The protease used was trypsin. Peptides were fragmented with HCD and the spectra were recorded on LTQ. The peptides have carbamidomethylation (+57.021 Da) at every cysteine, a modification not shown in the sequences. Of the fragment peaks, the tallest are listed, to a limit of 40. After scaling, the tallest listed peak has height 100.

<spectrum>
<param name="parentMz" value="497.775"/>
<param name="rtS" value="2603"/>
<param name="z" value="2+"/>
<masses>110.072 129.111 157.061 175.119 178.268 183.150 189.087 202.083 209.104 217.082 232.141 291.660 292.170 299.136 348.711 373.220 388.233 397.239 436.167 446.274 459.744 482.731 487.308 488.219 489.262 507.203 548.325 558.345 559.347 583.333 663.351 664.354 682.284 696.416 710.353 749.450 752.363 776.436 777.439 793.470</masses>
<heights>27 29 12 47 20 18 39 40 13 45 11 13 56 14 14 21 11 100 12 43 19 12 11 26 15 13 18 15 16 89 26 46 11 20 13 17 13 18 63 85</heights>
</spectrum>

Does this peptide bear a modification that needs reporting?
No.

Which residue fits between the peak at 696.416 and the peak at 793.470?
That is a gap of 97.054, so it matches proline (P) (residue mass 97.053).

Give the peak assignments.
175.12 -> y1, 446.27 -> y4, 583.33 -> y5, 292.17 -> y5++, 696.42 -> y6, 348.71 -> y6++, 793.47 -> y7, 397.24 -> y7++, 202.08 -> b2, 299.14 -> b3, 776.44 -> y7-NH3, 388.23 -> y7-H2O++, 489.26 -> p-NH3++, 209.10 -> internal-HA, 110.07 -> imm(H)

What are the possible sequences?
#1 SNPLHASLR (confidence 0.99)

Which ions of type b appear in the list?
b2 and b3.

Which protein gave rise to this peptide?
Hypothetical conserved protein (RHE_CH00882, Q2KBU3), residues 52 to 60.

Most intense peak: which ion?
The peak at m/z 397.239 belongs to y7++, i.e. the last 7 residues (PLHASLR), charge 2+.